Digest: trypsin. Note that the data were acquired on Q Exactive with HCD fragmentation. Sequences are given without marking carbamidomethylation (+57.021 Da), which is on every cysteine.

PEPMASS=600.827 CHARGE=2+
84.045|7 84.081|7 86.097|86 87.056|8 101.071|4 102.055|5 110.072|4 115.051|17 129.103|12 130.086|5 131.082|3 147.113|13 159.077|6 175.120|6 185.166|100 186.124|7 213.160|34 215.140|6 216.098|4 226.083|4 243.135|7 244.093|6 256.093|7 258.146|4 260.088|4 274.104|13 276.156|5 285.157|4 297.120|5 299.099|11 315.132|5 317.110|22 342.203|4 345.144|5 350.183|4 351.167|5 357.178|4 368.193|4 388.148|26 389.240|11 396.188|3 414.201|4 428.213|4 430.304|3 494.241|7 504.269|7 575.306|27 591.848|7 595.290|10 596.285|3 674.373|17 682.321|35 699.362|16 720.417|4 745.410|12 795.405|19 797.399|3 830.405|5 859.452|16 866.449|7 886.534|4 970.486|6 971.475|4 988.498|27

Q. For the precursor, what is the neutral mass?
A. The calculation (m/z − 1.00728) × 2 returns 1199.639 Da.

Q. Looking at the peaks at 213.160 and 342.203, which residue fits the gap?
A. The gap comes to 129.043. The residue that fits is glutamate (E), residue mass 129.043.

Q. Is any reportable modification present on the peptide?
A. None.

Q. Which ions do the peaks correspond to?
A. 147.113 -> y1+, 276.156 -> y2+, 389.240 -> y3+, 504.269 -> y4+, 575.306 -> y5+, 674.373 -> y6+, 745.410 -> y7+, 859.452 -> y8+, 988.498 -> y9+, 213.160 -> b2+, 342.203 -> b3+, 129.103 -> y1-H2O+, 130.086 -> y1-NH3+, 258.146 -> y2-H2O+, 970.486 -> y9-H2O+, 971.475 -> y9-NH3+, 185.166 -> a2+, 215.140 -> internal-IE-CO, 216.098 -> internal-EN-CO, 226.083 -> internal-EN-H2O, 243.135 -> internal-IE, 244.093 -> internal-EN, 285.157 -> internal-NAV, 297.120 -> internal-ENA-H2O, 315.132 -> internal-ENA, 357.178 -> internal-IEN, 414.201 -> internal-ENAV, 428.213 -> internal-IENA, 84.045 -> E-H2O immonium, 84.081 -> K-NH3 immonium, 86.097 -> L/I immonium, 87.056 -> N immonium, 102.055 -> E immonium

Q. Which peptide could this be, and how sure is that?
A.
- VIENAVADLEK (99%)

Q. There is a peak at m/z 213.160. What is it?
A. Assignment for m/z 213.160: b2+, i.e. the first 2 residues (VI), charge 1+.

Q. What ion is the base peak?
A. m/z 185.166 = a2+; the first 2 residues (VI), charge 1+, minus CO.

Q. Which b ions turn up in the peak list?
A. b2 and b3.